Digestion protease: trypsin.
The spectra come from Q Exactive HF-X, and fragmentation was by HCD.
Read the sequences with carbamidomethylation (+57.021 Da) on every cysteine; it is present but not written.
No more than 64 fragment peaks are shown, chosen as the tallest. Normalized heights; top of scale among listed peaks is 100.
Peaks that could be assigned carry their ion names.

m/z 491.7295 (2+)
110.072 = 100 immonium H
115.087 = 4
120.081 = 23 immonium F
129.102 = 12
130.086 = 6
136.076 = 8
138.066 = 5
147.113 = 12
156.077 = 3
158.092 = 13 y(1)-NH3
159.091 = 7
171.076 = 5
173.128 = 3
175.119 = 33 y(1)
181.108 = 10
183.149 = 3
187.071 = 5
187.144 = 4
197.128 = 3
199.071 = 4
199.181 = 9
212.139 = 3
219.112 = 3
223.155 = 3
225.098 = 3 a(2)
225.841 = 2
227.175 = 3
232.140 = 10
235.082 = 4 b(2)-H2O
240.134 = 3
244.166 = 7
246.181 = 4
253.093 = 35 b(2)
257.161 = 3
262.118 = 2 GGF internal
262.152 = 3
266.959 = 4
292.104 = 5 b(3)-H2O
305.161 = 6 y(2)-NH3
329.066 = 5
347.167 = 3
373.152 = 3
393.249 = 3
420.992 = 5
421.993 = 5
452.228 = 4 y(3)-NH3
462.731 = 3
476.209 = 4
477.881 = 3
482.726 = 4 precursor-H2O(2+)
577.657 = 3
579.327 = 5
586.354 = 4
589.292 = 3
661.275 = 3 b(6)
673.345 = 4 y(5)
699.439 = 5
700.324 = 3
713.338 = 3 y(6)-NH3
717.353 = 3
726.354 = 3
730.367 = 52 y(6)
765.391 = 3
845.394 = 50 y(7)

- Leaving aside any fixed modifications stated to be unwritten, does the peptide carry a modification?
  Nope.

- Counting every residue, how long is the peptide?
  Its length is 8 residues.

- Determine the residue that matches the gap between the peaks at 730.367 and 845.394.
  Taking the difference yields 115.027, in agreement with aspartate (D), residue mass 115.027.

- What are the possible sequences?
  {"HDGGFFFR": "99%"}

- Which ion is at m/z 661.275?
  The signal at m/z 661.275 is annotated b(6): the first 6 residues (HDGGFF), charge 1+.

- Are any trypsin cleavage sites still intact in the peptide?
  No, none.

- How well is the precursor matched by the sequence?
  Computed m/z 491.7301, giving -1.3 ppm error.